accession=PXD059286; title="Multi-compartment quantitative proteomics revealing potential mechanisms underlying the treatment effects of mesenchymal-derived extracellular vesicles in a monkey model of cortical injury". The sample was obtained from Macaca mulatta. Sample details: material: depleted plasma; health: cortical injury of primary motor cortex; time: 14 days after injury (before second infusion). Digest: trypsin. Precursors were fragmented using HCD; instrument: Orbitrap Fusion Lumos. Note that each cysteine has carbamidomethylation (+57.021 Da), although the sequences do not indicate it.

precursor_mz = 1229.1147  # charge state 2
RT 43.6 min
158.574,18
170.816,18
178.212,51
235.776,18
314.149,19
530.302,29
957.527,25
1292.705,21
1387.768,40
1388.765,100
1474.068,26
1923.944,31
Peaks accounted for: 530.302 y5, 957.527 y9, 1387.768 y13, 314.149 b4
Best match: AAGNECPELQPPVHGKIEPSQAK [possible]
Observed mass: 2456.215 Da